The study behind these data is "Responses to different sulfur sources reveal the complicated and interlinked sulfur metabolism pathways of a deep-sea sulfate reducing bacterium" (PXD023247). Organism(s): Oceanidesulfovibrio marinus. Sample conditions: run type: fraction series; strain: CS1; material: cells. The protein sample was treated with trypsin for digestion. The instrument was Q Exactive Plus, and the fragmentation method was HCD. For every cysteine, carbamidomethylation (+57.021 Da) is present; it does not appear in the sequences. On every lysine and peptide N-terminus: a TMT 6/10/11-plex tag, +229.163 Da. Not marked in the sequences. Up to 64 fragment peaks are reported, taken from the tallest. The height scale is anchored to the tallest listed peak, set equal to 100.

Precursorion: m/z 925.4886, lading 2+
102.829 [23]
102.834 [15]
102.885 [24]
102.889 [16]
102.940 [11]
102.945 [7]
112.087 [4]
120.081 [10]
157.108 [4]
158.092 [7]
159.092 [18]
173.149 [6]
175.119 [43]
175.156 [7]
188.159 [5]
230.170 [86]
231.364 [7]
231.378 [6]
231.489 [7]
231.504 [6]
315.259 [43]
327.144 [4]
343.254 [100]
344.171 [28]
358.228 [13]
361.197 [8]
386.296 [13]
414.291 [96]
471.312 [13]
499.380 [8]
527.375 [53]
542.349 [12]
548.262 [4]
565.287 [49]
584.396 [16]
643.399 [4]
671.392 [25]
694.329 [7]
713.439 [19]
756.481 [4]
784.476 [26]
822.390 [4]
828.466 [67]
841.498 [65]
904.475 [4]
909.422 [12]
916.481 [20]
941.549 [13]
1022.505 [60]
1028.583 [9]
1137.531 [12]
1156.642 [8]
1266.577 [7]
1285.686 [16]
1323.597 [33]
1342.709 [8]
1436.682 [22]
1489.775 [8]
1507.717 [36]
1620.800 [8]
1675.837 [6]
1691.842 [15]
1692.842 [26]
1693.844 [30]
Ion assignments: 175.119 y1 +R | 361.197 y2 +W | 565.287 y4 +GF | 694.329 y5 +E | 822.390 y6 +Q | 909.422 y7 +S | 1022.505 y8 +L | 1137.531 y9 +D | 1266.577 y10 +E | 1323.597 y11 +G | 1436.682 y12 +L | 1507.717 y13 +A | 343.254 b1 +L | 414.291 b2 +A | 527.375 b3 +L | 584.396 b4 +G | 713.439 b5 +E | 828.466 b6 +D | 941.549 b7 +L | 1028.583 b8 +S | 1156.642 b9 +Q | 1285.686 b10 +E | 1342.709 b11 +G | 1489.775 b12 +F | 157.108 y1-H2O | 158.092 y1-NH3 | 344.171 y2-NH3 | 548.262 y4-NH3 | 315.259 a1 | 386.296 a2 | 499.380 a3 | 916.481 parent-H2O²⁺ | 112.087 imm R-NH3 | 120.081 imm F | 159.092 imm W | 230.170 cleaved tag
What it could be:
- LALGEDLSQEGFWR (prob. 99%)
Elemental formula: C81[13C]4H129N20[15N]O25
Theoretical neutral mass: 1848.9573 Da
From protein: Oligoendopeptidase F (E8L03_06265, A0ABX6ND75)